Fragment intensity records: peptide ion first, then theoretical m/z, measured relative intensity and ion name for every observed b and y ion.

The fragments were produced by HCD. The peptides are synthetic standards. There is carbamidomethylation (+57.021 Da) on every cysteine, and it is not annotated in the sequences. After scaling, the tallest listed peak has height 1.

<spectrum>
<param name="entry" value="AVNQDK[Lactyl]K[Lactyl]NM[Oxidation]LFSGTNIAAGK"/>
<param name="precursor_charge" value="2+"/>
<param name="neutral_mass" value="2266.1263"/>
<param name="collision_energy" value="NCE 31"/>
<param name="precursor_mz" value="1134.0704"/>
<masses>346.208 275.171 818.437 965.505 1339.667 573.336 204.134 731.405 1078.589 1539.784 285.156 928.473 728.357 171.113 459.293 147.113 1049.018 1225.625 1042.516 674.383 483.256 1302.636 1739.900 961.470 528.241 1854.927 670.337 904.928</masses>
<heights>1.00 0.72 0.64 0.48 0.47 0.45 0.41 0.24 0.24 0.21 0.19 0.15 0.12 0.11 0.10 0.10 0.09 0.08 0.06 0.04 0.04 0.04 0.03 0.03 0.03 0.03 0.03 0.02</heights>
<ion>"y4" "y3" "y9" "y10" "y13" "y6" "y2" "y8" "y11" "y14" "b3" "b7" "b6" "b2" "y5" "y1" "y18^2" "y12" "b8" "y7" "y10^2" "b10" "y15" "b16^2" "b5" "y16" "y13^2" "b15^2"</ion>
</spectrum>

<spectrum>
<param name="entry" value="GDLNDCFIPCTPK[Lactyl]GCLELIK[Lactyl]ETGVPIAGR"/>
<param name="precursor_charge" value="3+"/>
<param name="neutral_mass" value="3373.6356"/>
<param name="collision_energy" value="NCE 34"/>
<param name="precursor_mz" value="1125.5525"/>
<masses>513.314 175.119 1099.611 1454.821 669.404 899.495 770.452 1212.695 232.140 303.178 1325.779 612.383</masses>
<heights>1.00 0.56 0.43 0.42 0.27 0.25 0.22 0.20 0.15 0.12 0.10 0.09</heights>
<ion>"y5" "y1" "y10" "y13" "y7" "y9" "y8" "y11" "y2" "y3" "y12" "y6"</ion>
</spectrum>

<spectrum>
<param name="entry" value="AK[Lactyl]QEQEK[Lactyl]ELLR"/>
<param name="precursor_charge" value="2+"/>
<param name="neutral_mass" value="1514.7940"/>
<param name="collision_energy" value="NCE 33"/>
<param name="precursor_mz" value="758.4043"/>
<masses>175.119 288.203 1244.648 1116.589 272.160 987.547 859.488 730.446 400.219 530.330</masses>
<heights>1.00 0.57 0.42 0.33 0.23 0.19 0.12 0.10 0.07 0.07</heights>
<ion>"y1" "y2" "y9" "y8" "b2" "y7" "y6" "y5" "b3" "y4"</ion>
</spectrum>

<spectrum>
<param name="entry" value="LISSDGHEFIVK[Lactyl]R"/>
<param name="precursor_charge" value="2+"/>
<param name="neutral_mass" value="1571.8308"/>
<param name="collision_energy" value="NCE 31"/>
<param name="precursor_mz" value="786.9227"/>
<masses>673.839 734.456 1346.670 863.499 227.175 630.323 175.119 1057.579 730.381 474.303 500.782 1000.557 375.235 529.293 587.388 839.389 1172.606 314.207 1259.638 710.347 986.458 1099.542 516.266 586.807 1398.726 1198.610 401.239 355.677 573.288 420.198 1459.754 493.733</masses>
<heights>1.00 0.77 0.65 0.60 0.59 0.50 0.44 0.44 0.33 0.29 0.28 0.25 0.22 0.20 0.20 0.19 0.18 0.17 0.14 0.11 0.11 0.08 0.06 0.06 0.04 0.04 0.02 0.02 0.02 0.02 0.02 0.01</heights>
<ion>"y11^2" "y5" "y11" "y6" "b2" "y10^2" "y1" "y8" "y12^2" "y3" "y7^2" "y7" "y2" "y8^2" "y4" "b8" "y9" "b3" "y10" "b7" "b9" "b10" "b5" "y9^2" "b12" "b11" "b4" "b7^2" "b6" "b8^2" "y12" "b9^2"</ion>
</spectrum>

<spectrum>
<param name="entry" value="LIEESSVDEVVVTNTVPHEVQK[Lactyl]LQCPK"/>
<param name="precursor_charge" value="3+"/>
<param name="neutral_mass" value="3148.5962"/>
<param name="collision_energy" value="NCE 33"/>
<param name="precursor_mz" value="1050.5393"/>
<masses>227.175 244.166 147.113 356.218 485.261</masses>
<heights>1.00 0.98 0.76 0.45 0.34</heights>
<ion>"b2" "y2" "y1" "b3" "b4"</ion>
</spectrum>

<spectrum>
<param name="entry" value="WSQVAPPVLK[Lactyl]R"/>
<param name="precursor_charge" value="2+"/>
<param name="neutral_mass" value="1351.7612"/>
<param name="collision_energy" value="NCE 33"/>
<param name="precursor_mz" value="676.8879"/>
<masses>781.493 852.530 951.599 391.250 175.119 402.177 1166.689 684.440 1079.657 501.246 274.119 488.319 572.283 375.235 587.388 342.724</masses>
<heights>1.00 0.50 0.22 0.14 0.12 0.09 0.08 0.07 0.06 0.04 0.03 0.03 0.02 0.02 0.01 0.01</heights>
<ion>"y6" "y7" "y8" "y6^2" "y1" "b3" "y10" "y5" "y9" "b4" "b2" "y3" "b5" "y2" "y4" "y5^2"</ion>
</spectrum>

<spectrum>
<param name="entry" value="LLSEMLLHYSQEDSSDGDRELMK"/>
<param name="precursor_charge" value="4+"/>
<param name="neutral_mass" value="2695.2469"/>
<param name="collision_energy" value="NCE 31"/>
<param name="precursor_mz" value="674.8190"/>
<masses>227.175 824.034 147.113 948.905 569.264 424.718 880.376 1005.447 461.202 278.153 658.339 632.939 798.844 861.728 574.291 314.207 752.009 525.748 708.328 963.456 676.381 848.429 691.299 1127.509 1137.521 338.694 670.634 1050.488 1252.547 1061.989 800.459 1153.516 795.023 1596.681 1381.590 626.777 755.328 780.374 391.237 791.408 1235.547 1187.613 1759.744 1509.649</masses>
<heights>1.00 0.89 0.64 0.56 0.50 0.50 0.49 0.32 0.29 0.28 0.23 0.20 0.17 0.16 0.16 0.14 0.14 0.14 0.14 0.14 0.13 0.13 0.12 0.12 0.11 0.11 0.10 0.10 0.09 0.08 0.07 0.06 0.06 0.05 0.05 0.05 0.05 0.04 0.04 0.02 0.02 0.02 0.01 0.01</heights>
<ion>"b2" "y21^3" "y1" "y16^2" "y10^2" "y7^2" "y15^2" "y17^2" "y12^3" "y2" "b11^2" "y16^3" "y14^2" "y22^3" "b5" "b3" "y19^3" "y9^2" "y18^3" "y8" "y5" "y7" "y12^2" "y19^2" "y10" "y5^2" "y17^3" "y9" "y11" "y18^2" "b7" "b20^2" "y20^3" "y14" "y12" "y11^2" "y13^2" "b13^2" "y3" "y6" "y21^2" "b10" "y15" "y13"</ion>
</spectrum>

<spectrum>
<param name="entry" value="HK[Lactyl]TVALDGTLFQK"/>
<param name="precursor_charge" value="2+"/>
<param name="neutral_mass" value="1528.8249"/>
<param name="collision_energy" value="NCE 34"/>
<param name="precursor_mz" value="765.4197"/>
<masses>338.182 1192.657 422.240 693.393 1091.609 147.113 995.516 992.541 609.336 275.171 837.446 722.420 1392.773 439.230 1108.600 535.324 921.504 808.420 1255.668 538.298 894.468 498.261 1383.727 636.372 447.738 419.227</masses>
<heights>1.00 0.46 0.28 0.26 0.24 0.23 0.20 0.17 0.16 0.16 0.15 0.14 0.13 0.13 0.12 0.11 0.11 0.11 0.10 0.09 0.08 0.06 0.03 0.03 0.03 0.03</heights>
<ion>"b2" "y11" "y3" "y6" "y10" "y1" "b9" "y9" "b5" "y2" "b7" "b6" "y12" "b3" "b10" "y4" "y8" "y7" "b11" "b4" "b8" "b9^2" "b12" "y5" "b8^2" "b7^2"</ion>
</spectrum>

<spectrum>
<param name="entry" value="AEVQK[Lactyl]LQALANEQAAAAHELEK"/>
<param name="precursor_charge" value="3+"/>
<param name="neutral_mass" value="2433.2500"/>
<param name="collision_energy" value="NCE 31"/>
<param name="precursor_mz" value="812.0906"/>
<masses>201.087 147.113 1067.548 628.330 939.489 797.415 868.452 428.214 300.155 940.510 655.341 783.400 399.211 726.378 691.339 1310.634 389.239 869.473 783.910 470.248 747.881 1196.591 371.211 435.240 518.282 741.414 1495.775 847.429 276.155 903.971 1565.792 1144.579 1381.671 1693.850 748.391 1117.592 819.428 1068.058 1494.755 890.465 1566.812 1053.594 470.759 534.278 1124.631 1080.058</masses>
<heights>1.00 0.70 0.61 0.52 0.51 0.49 0.48 0.42 0.38 0.38 0.31 0.26 0.23 0.23 0.22 0.21 0.21 0.21 0.19 0.18 0.17 0.17 0.16 0.15 0.15 0.15 0.13 0.12 0.12 0.10 0.08 0.07 0.07 0.07 0.05 0.04 0.03 0.03 0.03 0.03 0.03 0.02 0.02 0.01 0.01 0.01</heights>
<ion>"b2" "y1" "y10" "b5" "y9" "y7" "y8" "b4" "b3" "b8" "y5" "y15^2" "y7^2" "y6" "y13^2" "y12" "y3" "b7" "b14^2" "y9^2" "y14^2" "y11" "b6^2" "b7^2" "y4" "b6" "b13" "y16^2" "y2" "y17^2" "y15" "b21^2" "y13" "y16" "b13^2" "y20^2" "b15^2" "y19^2" "y14" "b17^2" "b14" "b9" "b8^2" "y10^2" "b10" "b20^2"</ion>
</spectrum>

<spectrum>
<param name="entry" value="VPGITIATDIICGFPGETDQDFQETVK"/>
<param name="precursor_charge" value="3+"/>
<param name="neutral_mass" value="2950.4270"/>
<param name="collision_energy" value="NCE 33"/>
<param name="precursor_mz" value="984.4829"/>
<masses>1493.675 868.477 147.113 981.562 747.341 751.398 1210.559 994.484 197.128 1109.511 1396.623 347.229 1094.646 246.181 652.403 468.282</masses>
<heights>1.00 0.72 0.64 0.64 0.53 0.33 0.31 0.24 0.24 0.23 0.19 0.17 0.16 0.13 0.13 0.11</heights>
<ion>"y13" "b9" "y1" "b10" "y13^2" "y6" "y10" "y8" "b2" "y9" "y12" "y3" "b11" "y2" "b7" "b5"</ion>
</spectrum>

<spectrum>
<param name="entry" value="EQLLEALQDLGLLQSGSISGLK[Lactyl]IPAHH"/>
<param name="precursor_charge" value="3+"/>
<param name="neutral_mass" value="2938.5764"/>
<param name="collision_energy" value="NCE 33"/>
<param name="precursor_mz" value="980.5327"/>
<masses>461.226 258.108 1031.563 1375.733 371.193 574.310 1288.701 1288.713 944.531 774.426 293.136 1616.875 1503.791 156.077 684.356 1144.647 1231.679 484.277 1210.631 1786.981 797.440 1040.526 887.510 613.319 364.173 1153.610 1323.715 1729.960 950.536 925.499 752.399 1164.140 1228.661</masses>
<heights>1.00 0.34 0.29 0.23 0.22 0.21 0.16 0.16 0.16 0.12 0.11 0.10 0.10 0.09 0.08 0.07 0.07 0.06 0.06 0.06 0.04 0.04 0.04 0.04 0.03 0.03 0.03 0.02 0.02 0.02 0.02 0.02 0.01</heights>
<ion>"y4" "b2" "y9" "y13" "b3" "y5" "y12" "b24^2" "y8" "y6" "y2" "y15" "y14" "y1" "b6" "y10" "y11" "b4" "b11" "y17" "b7" "b9" "y7" "b5" "y3" "b10" "b12" "y16" "y18^2" "b8" "y14^2" "y22^2" "y23^2"</ion>
</spectrum>